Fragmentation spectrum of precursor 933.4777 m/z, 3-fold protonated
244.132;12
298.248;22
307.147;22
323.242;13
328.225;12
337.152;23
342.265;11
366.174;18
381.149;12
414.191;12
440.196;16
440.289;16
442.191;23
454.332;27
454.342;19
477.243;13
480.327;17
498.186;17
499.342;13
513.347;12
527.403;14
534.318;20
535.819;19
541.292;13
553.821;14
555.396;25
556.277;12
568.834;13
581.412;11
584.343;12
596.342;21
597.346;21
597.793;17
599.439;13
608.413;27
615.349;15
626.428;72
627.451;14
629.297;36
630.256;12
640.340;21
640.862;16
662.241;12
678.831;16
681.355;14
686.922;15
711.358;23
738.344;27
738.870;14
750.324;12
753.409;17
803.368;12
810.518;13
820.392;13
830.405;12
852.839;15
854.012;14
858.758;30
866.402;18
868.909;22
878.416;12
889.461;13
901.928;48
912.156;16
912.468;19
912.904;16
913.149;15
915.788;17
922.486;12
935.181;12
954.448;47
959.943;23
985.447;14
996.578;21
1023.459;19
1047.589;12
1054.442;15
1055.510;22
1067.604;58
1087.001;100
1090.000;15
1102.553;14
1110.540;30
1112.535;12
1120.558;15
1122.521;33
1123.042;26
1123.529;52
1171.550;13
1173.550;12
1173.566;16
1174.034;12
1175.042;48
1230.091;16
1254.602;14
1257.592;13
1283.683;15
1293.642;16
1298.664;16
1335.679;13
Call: K(me)VVITAPSADAPMFVM(ox)GVNEDKYTGK - 35%
Identified fragments:
| m/z | ion |
|---|---|
| 1087.001 | y20^2 |
| 626.428 | b6 |
| 1067.604 | b11 |
| 901.928 | y16^2 |
| 954.448 | y8 |
| 629.297 | y11^2 |
| 1122.521 | y21^2 |
| 1110.540 | y10 |
| 608.413 | b6-H2O |
| 555.396 | b5 |
| 711.358 | y6 |
| 996.578 | b10 |
| 596.342 | y5 |
| 534.318 | b11^2 |
| 454.342 | b4 |
| 866.402 | y15^2 |
| 678.831 | y12^2 |
| 1257.592 | y11 |
| 323.242 | b3-H2O |
| 810.518 | b8 |

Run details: The specimen is from Adineta vaga. Sample conditions: material: whole animal soluble protein extract. The protease here was trypsin. MS instrument: timsTOF Pro.